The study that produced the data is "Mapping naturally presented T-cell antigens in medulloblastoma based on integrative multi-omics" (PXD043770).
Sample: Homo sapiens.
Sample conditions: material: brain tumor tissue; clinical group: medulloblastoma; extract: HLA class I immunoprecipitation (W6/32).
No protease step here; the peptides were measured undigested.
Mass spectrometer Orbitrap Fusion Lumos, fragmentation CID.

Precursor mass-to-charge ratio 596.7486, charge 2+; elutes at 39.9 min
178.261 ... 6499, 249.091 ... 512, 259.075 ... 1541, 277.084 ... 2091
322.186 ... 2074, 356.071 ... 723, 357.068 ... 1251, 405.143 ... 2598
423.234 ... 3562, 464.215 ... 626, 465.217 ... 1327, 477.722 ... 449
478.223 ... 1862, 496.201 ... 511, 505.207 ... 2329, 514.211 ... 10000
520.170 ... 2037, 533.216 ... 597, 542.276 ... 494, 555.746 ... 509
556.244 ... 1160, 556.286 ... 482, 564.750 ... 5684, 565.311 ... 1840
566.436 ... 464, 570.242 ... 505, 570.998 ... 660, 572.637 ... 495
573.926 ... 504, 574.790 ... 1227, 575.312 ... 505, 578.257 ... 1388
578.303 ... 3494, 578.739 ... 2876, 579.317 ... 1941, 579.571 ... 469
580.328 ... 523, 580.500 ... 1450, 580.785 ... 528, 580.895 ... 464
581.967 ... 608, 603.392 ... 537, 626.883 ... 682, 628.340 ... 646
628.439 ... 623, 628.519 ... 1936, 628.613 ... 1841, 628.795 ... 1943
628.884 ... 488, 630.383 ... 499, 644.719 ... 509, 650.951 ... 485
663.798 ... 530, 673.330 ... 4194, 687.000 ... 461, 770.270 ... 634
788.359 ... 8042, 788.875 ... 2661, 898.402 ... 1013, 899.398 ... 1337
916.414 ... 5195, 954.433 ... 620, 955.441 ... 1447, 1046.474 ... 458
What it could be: {"M(+15.99)EQDSYTRF": "firm, 99%"}
Modified residues: oxidation on M1 | Formula: C50H73N13O19S | Theoretical neutral mass: 1191.4866 Da | Mass error: -3.3 ppm | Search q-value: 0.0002 | From protein: Regulator of G-protein signaling 18 (RGS18, Q9NS28) | Taxon: Homo sapiens | Precursor neutral mass: 1191.483 Da
Fragment assignments: 322.186 y2 | 423.234 y3 | 673.330 y5 | 788.359 y6 | 916.414 y7 | 277.084 b2 | 405.143 b3 | 520.170 b4 | 770.270 b6 | 514.211 b8 2+ | 898.402 y7-H2O | 259.075 b2-H2O | 505.207 b8-H2O 2+ | 249.091 a2 | 564.750 precursor-CH4SO 2+